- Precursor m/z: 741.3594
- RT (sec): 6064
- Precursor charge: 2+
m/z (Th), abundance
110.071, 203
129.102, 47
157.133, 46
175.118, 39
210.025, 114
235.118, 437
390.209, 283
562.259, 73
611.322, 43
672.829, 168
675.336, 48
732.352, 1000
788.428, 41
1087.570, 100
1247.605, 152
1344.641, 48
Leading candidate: HPC(+57.02)DALLLGN(+0.98)GASR
Confidence: high, 98%
Runners-up: none found
PTMs: carbamidomethylation on C3 and deamidation on N10; Monoisotopic mass: 1480.7093 Da; Error: -3.4 ppm; Matched intensity: 91%; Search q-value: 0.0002; Protein: DUF4917 domain-containing protein (PP_1406, Q88N10); Location: 18-31; Organism: Pseudomonas putida
Annotation: immonium H = 110.071; y1 = 175.118; b2 = 235.118; y4 = 390.209; y6 = 562.259; y13++ = 672.829; y7 = 675.336; parent-H2O++ = 732.352; y8 = 788.428; y11 = 1087.570; y12 = 1247.605; y13 = 1344.641

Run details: Sample source (organism): Pseudomonas putida KT2440. The sample: strain: PaW85 (KT2440 isogenic); material: whole cells; genotype: rluA deletion; medium: M9 glucose + casamino acids; time: mid-log phase. For digestion, trypsin was used. What were the spectra measured on? LTQ Orbitrap XL.